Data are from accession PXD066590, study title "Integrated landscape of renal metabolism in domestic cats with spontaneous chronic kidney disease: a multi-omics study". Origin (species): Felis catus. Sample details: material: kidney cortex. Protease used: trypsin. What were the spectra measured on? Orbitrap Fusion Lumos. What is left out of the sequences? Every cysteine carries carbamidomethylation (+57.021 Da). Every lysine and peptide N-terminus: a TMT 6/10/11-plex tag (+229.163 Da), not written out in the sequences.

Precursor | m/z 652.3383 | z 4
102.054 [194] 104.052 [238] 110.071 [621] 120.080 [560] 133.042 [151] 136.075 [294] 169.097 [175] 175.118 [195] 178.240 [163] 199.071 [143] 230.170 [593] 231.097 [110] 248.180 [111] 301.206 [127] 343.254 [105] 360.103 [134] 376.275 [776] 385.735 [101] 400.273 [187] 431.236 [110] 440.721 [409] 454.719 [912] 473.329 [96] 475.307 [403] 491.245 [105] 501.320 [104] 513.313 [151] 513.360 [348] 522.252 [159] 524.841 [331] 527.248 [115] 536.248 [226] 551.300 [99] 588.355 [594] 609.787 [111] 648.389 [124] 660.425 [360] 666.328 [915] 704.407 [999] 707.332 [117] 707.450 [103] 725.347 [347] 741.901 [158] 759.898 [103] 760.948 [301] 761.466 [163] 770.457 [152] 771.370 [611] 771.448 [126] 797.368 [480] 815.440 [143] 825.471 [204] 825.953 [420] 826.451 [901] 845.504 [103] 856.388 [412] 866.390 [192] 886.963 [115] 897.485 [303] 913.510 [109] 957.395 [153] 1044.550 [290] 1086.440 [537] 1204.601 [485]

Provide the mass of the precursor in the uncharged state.
2605.324 Da; that is (m/z − 1.00728) times 4.

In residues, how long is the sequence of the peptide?
16 amino acid residues.

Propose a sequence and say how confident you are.
AYSDMCELTEEVSEKK - near certain

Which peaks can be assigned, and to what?
102.05 (imm(E)), 104.05 (imm(M)), 133.04 (imm(C(cam))), 136.08 (imm(Y)), 230.17 (tag ion), 301.21 (b1), 376.28 (y1), 475.31 (y4 2+), 524.84 (y5 2+), 551.30 (b3), 666.33 (b4), 704.41 (y8 2+), 760.95 (y9 2+), 797.37 (b5), 825.47 (y10 2+), 957.40 (b6), 1086.44 (b7)